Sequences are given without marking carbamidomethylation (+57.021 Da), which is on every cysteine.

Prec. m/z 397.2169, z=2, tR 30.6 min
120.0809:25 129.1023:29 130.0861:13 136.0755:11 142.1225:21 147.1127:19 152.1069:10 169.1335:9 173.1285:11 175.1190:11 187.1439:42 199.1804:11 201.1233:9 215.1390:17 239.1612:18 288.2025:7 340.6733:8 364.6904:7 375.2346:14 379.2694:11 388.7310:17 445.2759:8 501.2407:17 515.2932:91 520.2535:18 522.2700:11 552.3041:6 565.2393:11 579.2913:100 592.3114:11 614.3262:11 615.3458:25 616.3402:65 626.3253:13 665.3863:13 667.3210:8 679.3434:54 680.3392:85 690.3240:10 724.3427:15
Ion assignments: 175.1190 = y1 +R; 288.2025 = y2 +L; 375.2346 = y3 +S; 522.2700 = y4 +M(ox); 579.2913 = y5 +G; 680.3392 = y6 +T; 340.6733 = y6²⁺; 215.1390 = b2 +LT; 515.2932 = y5-CH4SO; 616.3402 = y6-CH4SO; 187.1439 = a2
Best hit: LTGM(ox)SLR - confident
Mods: oxidation on M4 | Share of listed intensity explained: 51% | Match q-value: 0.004 | From protein: Glyceraldehyde-3-phosphate dehydrogenase (TDH3, Q5ADM7) | Location: 227-233 | Stretches of unproven order: none

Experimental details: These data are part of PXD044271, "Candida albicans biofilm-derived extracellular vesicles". The sample was obtained from Candida albicans. Sample details: strain: SC5314; material: biofilm-derived extracellular vesicles; medium: RPMI 1640 with HEPES; time: 48 h biofilm growth. Proteins were digested with trypsin. Source instrument: Q Exactive HF.